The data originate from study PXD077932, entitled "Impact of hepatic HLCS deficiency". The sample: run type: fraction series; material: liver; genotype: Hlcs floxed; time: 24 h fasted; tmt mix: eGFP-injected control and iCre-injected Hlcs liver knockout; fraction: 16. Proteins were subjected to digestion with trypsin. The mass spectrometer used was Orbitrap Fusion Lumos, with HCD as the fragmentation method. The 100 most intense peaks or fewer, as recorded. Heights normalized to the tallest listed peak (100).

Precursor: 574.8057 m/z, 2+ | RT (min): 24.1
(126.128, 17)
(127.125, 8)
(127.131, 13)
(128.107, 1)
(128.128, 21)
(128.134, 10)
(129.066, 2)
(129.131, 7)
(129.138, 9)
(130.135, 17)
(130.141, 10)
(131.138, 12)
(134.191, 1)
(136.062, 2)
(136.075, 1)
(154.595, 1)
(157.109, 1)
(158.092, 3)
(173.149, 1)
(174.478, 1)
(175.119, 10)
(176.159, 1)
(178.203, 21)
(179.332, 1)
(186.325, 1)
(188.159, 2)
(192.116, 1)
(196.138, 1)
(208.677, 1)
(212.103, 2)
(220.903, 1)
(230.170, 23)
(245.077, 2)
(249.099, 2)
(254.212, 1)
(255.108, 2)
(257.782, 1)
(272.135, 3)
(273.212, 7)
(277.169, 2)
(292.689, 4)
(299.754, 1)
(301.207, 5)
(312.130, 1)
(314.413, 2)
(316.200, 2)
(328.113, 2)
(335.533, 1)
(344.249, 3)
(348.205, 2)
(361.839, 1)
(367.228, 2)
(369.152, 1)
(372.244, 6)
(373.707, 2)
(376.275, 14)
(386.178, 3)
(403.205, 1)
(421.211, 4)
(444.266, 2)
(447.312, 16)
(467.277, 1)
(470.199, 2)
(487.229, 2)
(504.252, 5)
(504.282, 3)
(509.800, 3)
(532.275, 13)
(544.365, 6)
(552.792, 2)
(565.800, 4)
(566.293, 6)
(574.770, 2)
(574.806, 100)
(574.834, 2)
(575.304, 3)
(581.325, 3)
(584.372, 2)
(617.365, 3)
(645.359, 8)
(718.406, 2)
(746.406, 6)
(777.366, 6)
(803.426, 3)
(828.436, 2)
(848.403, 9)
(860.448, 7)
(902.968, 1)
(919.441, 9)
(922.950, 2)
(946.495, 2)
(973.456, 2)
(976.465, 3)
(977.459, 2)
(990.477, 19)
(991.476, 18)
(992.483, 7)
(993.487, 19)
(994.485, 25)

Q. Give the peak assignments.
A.
mz,ion
175.119,y1 +R
403.205,y4 +GGN
504.252,y5 +T
777.366,y7 +C(+57.02)I
848.403,y8 +A
301.207,b1 +(+229.16)-A
372.244,b2 +A
532.275,b3 +C(+57.02)
645.359,b4 +I
746.406,b5 +T
803.426,b6 +G
860.448,b7 +G
157.109,y1-H2O
158.092,y1-NH3
272.135,y2-NH3
386.178,y4-NH3
487.229,y5-NH3
273.212,a1
344.249,a2
504.282,a3
617.365,a4
718.406,a5
565.800,prec-H2O²⁺
566.293,prec-NH3²⁺
574.806,prec²⁺
230.170,cleaved tag
126.128,reporter
127.125,reporter
127.131,reporter
128.128,reporter
128.134,reporter
129.131,reporter
129.138,reporter
130.135,reporter
130.141,reporter
131.138,reporter
575.304,prec²⁺ 13C

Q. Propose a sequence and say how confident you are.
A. (+229.16)-AAC(+57.02)ITGGNR - 0.99

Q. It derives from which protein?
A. Adenosine kinase (Adk, P55264), residues 140 to 148.